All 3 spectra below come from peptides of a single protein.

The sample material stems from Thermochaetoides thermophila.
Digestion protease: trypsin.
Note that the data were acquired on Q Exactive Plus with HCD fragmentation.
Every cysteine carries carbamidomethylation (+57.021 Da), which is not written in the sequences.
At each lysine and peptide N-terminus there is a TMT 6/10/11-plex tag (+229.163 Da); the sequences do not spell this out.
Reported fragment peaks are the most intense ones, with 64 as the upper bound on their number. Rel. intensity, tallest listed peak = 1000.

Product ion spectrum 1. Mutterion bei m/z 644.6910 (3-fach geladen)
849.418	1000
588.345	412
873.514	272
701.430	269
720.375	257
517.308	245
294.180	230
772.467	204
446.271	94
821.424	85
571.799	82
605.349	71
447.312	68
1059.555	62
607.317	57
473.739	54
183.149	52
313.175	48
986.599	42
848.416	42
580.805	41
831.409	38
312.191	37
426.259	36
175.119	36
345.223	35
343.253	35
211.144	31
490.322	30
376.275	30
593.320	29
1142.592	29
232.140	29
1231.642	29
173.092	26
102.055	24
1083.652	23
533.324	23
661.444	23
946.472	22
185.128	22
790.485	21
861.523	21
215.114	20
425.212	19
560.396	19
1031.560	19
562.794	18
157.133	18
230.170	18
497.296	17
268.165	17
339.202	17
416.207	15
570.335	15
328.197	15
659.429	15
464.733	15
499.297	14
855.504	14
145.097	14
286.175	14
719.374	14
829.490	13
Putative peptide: IFDDEPLTALAATIGR
P(correct): 99%
Alternatives: nothing close
Fragment annotation:
849.418	1000 <b5>
588.345	412 <y6>
873.514	272 <y9>
701.430	269 <y7>
720.375	257 <b4>
517.308	245 <y5>
294.180	230 <internal PLT-H2O>
772.467	204 <y8>
446.271	94 <y4>
821.424	85 <a5>
571.799	82 <?>
605.349	71 <b3>
447.312	68 <?>
1059.555	62 <b7>
607.317	57 <?>
473.739	54 <?>
183.149	52 <internal PL-CO>
313.175	48 <?>
986.599	42 <y10>
848.416	42 <?>
580.805	41 <?>
831.409	38 <b5-H2O>
312.191	37 <internal PLT>
426.259	36 <?>
175.119	36 <y1>
345.223	35 <y3>
343.253	35 <b1>
211.144	31 <internal PL>
490.322	30 <b2>
376.275	30 <?>
593.320	29 <?>
1142.592	29 <b8-H2O>
232.140	29 <y2>
1231.642	29 <b9>
173.092	26 <internal TA>
102.055	24 <imm(E)>
1083.652	23 <y11>
533.324	23 <y11-H2O++>
661.444	23 <?>
946.472	22 <b6>
185.128	22 <internal AL>
790.485	21 <?>
861.523	21 <?>
215.114	20 <y2-NH3>
425.212	19 <?>
560.396	19 <?>
1031.560	19 <a7>
562.794	18 <?>
157.133	18 <internal AL-CO>
230.170	18 <cleaved tag>
497.296	17 <?>
268.165	17 <internal LTA-H2O>
339.202	17 <?>
416.207	15 <?>
570.335	15 <y6-H2O>
328.197	15 <y3-NH3>
659.429	15 <?>
464.733	15 <?>
499.297	14 <y5-H2O>
855.504	14 <y9-H2O>
145.097	14 <internal TA-CO>
286.175	14 <internal LTA>
719.374	14 <?>
829.490	13 <?>

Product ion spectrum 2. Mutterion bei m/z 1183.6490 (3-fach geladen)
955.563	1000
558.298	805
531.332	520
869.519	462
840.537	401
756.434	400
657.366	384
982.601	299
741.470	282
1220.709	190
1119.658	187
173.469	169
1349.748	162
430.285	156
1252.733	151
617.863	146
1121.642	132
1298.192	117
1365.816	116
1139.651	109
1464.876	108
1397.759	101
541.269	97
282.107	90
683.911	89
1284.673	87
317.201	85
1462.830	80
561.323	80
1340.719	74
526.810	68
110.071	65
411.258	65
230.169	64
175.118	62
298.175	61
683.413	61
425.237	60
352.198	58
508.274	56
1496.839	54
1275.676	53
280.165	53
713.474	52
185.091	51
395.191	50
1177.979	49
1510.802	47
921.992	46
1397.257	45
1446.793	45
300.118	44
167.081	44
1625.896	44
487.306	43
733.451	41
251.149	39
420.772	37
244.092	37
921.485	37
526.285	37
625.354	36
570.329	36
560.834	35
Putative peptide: SLTPIVDPSLLVQDSEYLETHLIVVPTNAR
P(correct): 99%
Alternatives: nothing close
Fragment annotation:
955.563	1000 <b7>
558.298	805 <y5>
531.332	520 <b3>
869.519	462 <y8>
840.537	401 <b6>
756.434	400 <y7>
657.366	384 <y6>
982.601	299 <y9>
741.470	282 <b5>
1220.709	190 <y11>
1119.658	187 <y10>
173.469	169 <?>
1349.748	162 <y12>
430.285	156 <b2>
1252.733	151 <b10>
617.863	146 <?>
1121.642	132 <b9-H2O>
1298.192	117 <?>
1365.816	116 <b11>
1139.651	109 <b9>
1464.876	108 <b12>
1397.759	101 <b23++ M+1>
541.269	97 <y5-NH3>
282.107	90 <internal DPS-H2O>
683.911	89 <?>
1284.673	87 <?>
317.201	85 <b1>
1462.830	80 <y13>
561.323	80 <?>
1340.719	74 <b22++>
526.810	68 <?>
110.071	65 <imm(H)>
411.258	65 <internal TPIV>
230.169	64 <cleaved tag>
175.118	62 <y1>
298.175	61 <internal PSL>
683.413	61 <?>
425.237	60 <internal PIVD>
352.198	58 <internal THL>
508.274	56 <?>
1496.839	54 <?>
1275.676	53 <?>
280.165	53 <internal PSL-H2O>
713.474	52 <a5>
185.091	51 <internal PS>
395.191	50 <?>
1177.979	49 <prec-NH3+++>
1510.802	47 <?>
921.992	46 <y16++ M+1>
1397.257	45 <b23++>
1446.793	45 <b24++>
300.118	44 <internal DPS>
167.081	44 <internal PS-H2O>
1625.896	44 <y14>
487.306	43 <?>
733.451	41 <?>
251.149	39 <internal HL>
420.772	37 <?>
244.092	37 <internal QD>
921.485	37 <y16++>
526.285	37 <?>
625.354	36 <?>
570.329	36 <?>
560.834	35 <?>

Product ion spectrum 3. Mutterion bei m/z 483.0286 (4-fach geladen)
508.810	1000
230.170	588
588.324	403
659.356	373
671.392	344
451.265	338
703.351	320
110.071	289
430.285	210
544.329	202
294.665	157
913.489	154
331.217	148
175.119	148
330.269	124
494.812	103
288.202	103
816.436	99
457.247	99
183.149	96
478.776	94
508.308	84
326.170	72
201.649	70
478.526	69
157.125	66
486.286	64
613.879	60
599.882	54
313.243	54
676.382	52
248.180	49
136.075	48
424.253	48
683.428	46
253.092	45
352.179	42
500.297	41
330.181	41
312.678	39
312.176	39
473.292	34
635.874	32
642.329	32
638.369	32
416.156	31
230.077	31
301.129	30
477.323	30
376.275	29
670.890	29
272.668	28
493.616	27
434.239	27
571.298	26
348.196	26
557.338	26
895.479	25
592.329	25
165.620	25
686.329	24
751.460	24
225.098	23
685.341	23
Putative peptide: TVNDKPIDHYLR
P(correct): 99%
Alternatives: nothing close
Fragment annotation:
508.810	1000 <b5++>
230.170	588 <cleaved tag>
588.324	403 <y4>
659.356	373 <b4>
671.392	344 <b8++>
451.265	338 <y3>
703.351	320 <y5>
110.071	289 <imm(H)>
430.285	210 <b2>
544.329	202 <b3>
294.665	157 <y4++>
913.489	154 <y7>
331.217	148 <b1>
175.119	148 <y1>
330.269	124 <?>
494.812	103 <?>
288.202	103 <y2>
816.436	99 <y6>
457.247	99 <y7++>
183.149	96 <?>
478.776	94 <prec-NH3++++>
508.308	84 <?>
326.170	72 <internal PID>
201.649	70 <?>
478.526	69 <prec-H2O++++>
157.125	66 <?>
486.286	64 <?>
613.879	60 <b7++>
599.882	54 <?>
313.243	54 <?>
676.382	52 <?>
248.180	49 <?>
136.075	48 <imm(Y)>
424.253	48 <y8+++>
683.428	46 <internal DKPI>
253.092	45 <internal DH>
352.179	42 <y5++>
500.297	41 <b5-NH3++>
330.181	41 <?>
312.678	39 <?>
312.176	39 <?>
473.292	34 <internal DK>
635.874	32 <y8++>
642.329	32 <b4-NH3>
638.369	32 <?>
416.156	31 <internal DHY>
230.077	31 <internal ND>
301.129	30 <internal HY>
477.323	30 <?>
376.275	29 <?>
670.890	29 <?>
272.668	28 <?>
493.616	27 <b9+++>
434.239	27 <y3-NH3>
571.298	26 <y4-NH3>
348.196	26 <?>
557.338	26 <b6++>
895.479	25 <y7-H2O>
592.329	25 <?>
165.620	25 <?>
686.329	24 <y5-NH3>
751.460	24 <?>
225.098	23 <internal DH-CO>
685.341	23 <y5-H2O>

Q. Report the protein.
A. V-type proton ATPase subunit C (CTHT_0059350, G0SEQ7, Chaetomium thermophilum).

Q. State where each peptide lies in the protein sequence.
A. IFDDEPLTALAATIGR (15-30), TVNDKPIDHYLR (92-103), SLTPIVDPSLLVQDSEYLETHLIVVPTNAR (165-194).

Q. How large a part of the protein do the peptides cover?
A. 58 of 384 amino acid residues (15%).